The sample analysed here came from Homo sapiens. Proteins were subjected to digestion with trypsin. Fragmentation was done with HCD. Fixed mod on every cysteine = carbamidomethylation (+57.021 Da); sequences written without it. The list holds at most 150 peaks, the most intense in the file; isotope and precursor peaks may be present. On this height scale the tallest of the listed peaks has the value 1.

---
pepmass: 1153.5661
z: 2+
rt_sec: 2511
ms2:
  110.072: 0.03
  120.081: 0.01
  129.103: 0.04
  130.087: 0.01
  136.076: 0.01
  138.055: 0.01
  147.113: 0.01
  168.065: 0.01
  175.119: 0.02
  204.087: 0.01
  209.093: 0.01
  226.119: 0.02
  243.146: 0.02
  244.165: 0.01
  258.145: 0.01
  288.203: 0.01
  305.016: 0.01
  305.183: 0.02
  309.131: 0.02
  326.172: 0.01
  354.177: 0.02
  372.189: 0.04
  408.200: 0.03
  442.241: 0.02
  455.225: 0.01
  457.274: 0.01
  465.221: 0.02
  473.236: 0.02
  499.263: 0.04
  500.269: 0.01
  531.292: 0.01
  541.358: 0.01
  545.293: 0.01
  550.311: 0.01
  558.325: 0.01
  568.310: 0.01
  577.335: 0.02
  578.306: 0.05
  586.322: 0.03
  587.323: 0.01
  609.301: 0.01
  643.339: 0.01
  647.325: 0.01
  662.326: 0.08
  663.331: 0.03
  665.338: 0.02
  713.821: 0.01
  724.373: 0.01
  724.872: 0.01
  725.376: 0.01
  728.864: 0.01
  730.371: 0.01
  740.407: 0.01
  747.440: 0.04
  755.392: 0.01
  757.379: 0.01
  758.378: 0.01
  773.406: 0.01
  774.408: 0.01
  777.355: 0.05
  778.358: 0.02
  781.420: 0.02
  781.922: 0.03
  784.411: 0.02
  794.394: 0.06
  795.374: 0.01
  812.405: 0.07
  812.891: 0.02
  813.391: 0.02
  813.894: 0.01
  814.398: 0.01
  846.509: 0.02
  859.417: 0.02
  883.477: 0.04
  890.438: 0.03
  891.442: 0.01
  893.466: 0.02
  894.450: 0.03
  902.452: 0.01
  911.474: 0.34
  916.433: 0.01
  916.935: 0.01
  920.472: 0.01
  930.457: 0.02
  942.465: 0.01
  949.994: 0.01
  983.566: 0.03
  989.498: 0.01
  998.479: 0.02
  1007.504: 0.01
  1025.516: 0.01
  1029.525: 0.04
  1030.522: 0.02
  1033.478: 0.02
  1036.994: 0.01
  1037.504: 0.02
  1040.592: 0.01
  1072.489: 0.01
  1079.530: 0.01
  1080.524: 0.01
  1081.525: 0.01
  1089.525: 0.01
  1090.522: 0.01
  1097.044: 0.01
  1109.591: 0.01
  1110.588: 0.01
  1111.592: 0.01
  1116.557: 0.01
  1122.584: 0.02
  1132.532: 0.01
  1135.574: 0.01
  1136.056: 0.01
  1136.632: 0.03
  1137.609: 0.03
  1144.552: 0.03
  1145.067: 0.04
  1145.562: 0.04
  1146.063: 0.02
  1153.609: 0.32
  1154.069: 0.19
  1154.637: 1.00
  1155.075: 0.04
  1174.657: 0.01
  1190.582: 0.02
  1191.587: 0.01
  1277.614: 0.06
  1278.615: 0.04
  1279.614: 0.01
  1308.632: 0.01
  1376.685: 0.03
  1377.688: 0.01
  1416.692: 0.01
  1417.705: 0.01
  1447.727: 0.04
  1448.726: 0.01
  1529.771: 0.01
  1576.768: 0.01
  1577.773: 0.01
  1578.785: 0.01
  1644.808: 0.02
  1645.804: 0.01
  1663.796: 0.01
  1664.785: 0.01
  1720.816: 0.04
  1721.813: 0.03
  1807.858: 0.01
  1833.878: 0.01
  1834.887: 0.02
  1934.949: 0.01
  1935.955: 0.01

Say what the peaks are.
y1 (147.113) | y3 (305.183) | y4 (442.241) | y5 (499.263) | y6 (662.326) | y7 (777.355) | y8 (890.438) | y9 (989.498) | y11 (1190.582) | y12 (1277.614) | y13 (1376.685) | y14 (1447.727) | y15 (1576.768) | y16 (1663.796) | y17 (1720.816) | y19 (1934.949) | b2 (243.146) | b3 (372.189) | b4 (473.236) | b5 (586.322) | b6 (643.339) | b7 (730.371) | b8 (859.417) | b9 (930.457) | b10 (1029.525) | b11 (1116.557) | b14 (1416.692) | b15 (1529.771) | b16 (1644.808) | b17 (1807.858) | b20^2 (1036.994) | b21^2 (1080.524) | y1-18 (129.103) | y1-17 (130.087) | b2-17 (226.119) | b3-18 (354.177) | b4-18 (455.225) | b5-18 (568.310) | a5 (558.325) | internal KE (258.145) | H immonium (110.072) | Y immonium (136.076) | y5+i (500.269) | b5+i (587.323) | y6+i (663.331) | y7+i (778.358) | y8+i (891.442) | b10+i (1030.522) | b20^2+i (1037.504) | y11+i (1191.587) | y12+i (1278.615) | y12+2i (1279.614) | y13+i (1377.688) | b14+i (1417.705) | y14+i (1448.726) | y15+i (1577.773) | y15+2i (1578.785) | b16+i (1645.804) | y16+i (1664.785) | y17+i (1721.813) | y19+i (1935.955)

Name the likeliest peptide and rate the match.
* NKETLGSEAVSSNVIDYGHASK - high

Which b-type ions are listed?
b2, b3, b4, b5, b6, b7, b8, b9, b10, b11, b14, b15, b16, b17, b20 and b21.

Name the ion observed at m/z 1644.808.
You are looking at b16 at m/z 1644.808, which corresponds to the first 16 residues (NKETLGSEAVSSNVID), charge 1+.

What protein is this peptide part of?
Zinc finger protein 638 (ZNF638, Q14966), residues 195 to 216.